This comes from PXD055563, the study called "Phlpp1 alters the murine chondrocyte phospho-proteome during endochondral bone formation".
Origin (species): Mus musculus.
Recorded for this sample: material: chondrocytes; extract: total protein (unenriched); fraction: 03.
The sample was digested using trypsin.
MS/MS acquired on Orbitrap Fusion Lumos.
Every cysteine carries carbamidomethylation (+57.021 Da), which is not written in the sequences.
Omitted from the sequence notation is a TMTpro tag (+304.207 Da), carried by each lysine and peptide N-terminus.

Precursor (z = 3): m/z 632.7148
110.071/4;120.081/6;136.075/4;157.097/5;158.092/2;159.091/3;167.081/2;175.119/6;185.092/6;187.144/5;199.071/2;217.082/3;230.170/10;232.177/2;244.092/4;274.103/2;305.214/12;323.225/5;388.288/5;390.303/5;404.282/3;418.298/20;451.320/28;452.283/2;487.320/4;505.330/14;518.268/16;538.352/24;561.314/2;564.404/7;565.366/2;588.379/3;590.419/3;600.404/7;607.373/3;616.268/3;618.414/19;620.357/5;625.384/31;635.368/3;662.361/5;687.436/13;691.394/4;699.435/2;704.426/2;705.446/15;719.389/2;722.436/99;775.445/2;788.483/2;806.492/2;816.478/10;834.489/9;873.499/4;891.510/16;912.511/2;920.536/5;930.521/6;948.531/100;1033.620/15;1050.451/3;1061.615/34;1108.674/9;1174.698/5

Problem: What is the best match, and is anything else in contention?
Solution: LSLSEGGLIPSSK [0.99]

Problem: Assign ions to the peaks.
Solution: int. PS-CO 157.097 | int. PS-H2O 167.081 | int. PS 185.092 | int. SE-H2O 199.071 | int. SE 217.082 | int. EGG 244.092 | int. SEG 274.103 | tag ion 305.214 | a1 390.303 | b1 418.298 | y1 451.320 | b2-H2O 487.320 | b2 505.330 | y2 538.352 | a3 590.419 | b3-H2O 600.404 | y3-H2O 607.373 | b3 618.414 | y3 625.384 | b4-H2O 687.436 | y4-H2O 704.426 | b4 705.446 | y4 722.436 | a5 806.492 | b5-H2O 816.478 | b5 834.489 | b6-H2O 873.499 | b6 891.510 | a7 920.536 | b7-H2O 930.521 | b7 948.531 | a8 1033.620 | b8 1061.615 | b9 1174.698